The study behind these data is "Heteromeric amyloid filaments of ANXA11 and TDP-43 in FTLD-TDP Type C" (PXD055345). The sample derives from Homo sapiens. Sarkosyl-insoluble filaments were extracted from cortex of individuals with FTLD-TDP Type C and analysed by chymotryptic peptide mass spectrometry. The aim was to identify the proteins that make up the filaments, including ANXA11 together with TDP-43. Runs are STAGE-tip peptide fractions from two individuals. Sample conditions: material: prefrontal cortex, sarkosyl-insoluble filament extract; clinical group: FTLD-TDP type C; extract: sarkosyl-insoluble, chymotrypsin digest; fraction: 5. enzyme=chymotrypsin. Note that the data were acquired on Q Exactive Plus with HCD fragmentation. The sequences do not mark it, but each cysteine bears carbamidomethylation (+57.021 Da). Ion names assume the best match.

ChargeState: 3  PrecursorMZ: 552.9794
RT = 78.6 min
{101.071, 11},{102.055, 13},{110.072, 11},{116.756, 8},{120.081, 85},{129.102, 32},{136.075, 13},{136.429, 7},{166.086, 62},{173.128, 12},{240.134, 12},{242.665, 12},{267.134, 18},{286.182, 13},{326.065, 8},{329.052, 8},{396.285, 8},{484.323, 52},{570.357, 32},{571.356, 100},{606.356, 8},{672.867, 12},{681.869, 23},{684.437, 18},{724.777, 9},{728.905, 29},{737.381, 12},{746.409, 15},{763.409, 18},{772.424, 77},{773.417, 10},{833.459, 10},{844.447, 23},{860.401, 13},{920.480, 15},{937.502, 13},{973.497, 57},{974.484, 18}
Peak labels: 484.32 y4, 242.67 y4(2+), 684.44 y6, 728.91 y13(2+), 772.42 y14(2+), 571.36 b5, 286.18 b5(2+), 844.45 b8, 973.50 b9, 763.41 b14(2+), 173.13 a2, 102.06 imm(E)
Best match: ISTRLGTDEISPRVL
Confidence: very strong
Modifications: none
Chemical formula: C71H125N21O24
Monoisotopic mass: 1655.9206 Da
Precursor mass error: -2.6 ppm
Share of listed intensity explained: 47%
Backbone bonds with an ion: 7 of 14
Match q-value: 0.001
Taxon: Homo sapiens